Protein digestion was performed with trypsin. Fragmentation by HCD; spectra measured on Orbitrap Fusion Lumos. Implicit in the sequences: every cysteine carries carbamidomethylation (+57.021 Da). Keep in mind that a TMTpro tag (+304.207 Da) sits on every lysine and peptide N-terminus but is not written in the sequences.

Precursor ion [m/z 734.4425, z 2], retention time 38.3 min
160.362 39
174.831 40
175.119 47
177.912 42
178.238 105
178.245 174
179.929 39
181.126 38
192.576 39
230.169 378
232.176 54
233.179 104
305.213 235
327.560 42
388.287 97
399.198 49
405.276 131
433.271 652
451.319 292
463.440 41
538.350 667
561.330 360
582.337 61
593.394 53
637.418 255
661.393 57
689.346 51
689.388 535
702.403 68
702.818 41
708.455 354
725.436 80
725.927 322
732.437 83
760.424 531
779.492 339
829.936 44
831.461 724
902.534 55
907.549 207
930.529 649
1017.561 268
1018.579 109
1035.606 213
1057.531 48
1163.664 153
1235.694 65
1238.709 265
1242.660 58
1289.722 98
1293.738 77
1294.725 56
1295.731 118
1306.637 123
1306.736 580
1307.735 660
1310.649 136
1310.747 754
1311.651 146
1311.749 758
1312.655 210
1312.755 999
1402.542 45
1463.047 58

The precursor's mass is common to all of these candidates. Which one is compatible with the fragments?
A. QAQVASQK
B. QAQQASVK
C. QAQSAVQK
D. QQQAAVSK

QQQAAVSK (D). For the b and y ions, the match counts are 4 for A, 8 for B, 4 for C and 14 for D.

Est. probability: 0.99
Ions assigned:
* 451.319 = y1 +K
* 538.350 = y2 +S
* 637.418 = y3 +V
* 708.455 = y4 +A
* 779.492 = y5 +A
* 907.549 = y6 +Q
* 1035.606 = y7 +Q
* 433.271 = b1 +Q
* 561.330 = b2 +Q
* 689.388 = b3 +Q
* 760.424 = b4 +A
* 831.461 = b5 +A
* 930.529 = b6 +V
* 1017.561 = b7 +S
* 1018.579 = y7-NH3
* 405.276 = a1
* 661.393 = a3
* 902.534 = a6
* 725.436 = precursor-H2O++
* 725.927 = precursor-NH3++
* 399.198 = int. QQAA
* 305.213 = tag ion